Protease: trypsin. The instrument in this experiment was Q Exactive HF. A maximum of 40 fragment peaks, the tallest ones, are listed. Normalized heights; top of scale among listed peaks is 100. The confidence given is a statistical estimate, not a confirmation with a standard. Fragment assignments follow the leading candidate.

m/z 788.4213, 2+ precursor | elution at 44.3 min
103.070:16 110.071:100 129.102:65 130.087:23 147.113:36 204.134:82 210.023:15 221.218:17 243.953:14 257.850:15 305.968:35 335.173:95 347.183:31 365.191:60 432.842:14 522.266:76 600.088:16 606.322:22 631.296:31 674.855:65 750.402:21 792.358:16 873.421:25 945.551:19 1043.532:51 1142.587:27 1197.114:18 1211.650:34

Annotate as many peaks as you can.
- 147.113: y(1)+ +K
- 204.134: y(2)+ +G
- 335.173: y(3)+ +M
- 945.551: y(9)+
- 1211.650: y(11)+ +HE
- 606.322: y(11)++
- 674.855: y(12)++ +H
- 365.191: b(3)+ +NLH
- 631.296: b(5)+ +HE
- 873.421: b(7)+ +LE
- 1043.532: b(9)+ +LG
- 522.266: b(9)++
- 1142.587: b(10)+ +V
- 129.102: y(1)-H2O+
- 130.087: y(1)-NH3+
- 347.183: b(3)-H2O+
- 110.071: imm H

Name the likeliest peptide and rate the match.
  NLHHELELGVVMGK: secure, 99%

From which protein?
Oxaloacetate tautomerase FAHD1, mitochondrial (FAHD1, Q6P587), residues 64 to 77.

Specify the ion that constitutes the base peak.
m/z: 110.071 | Ion: imm H | Description: the immonium ion of histidine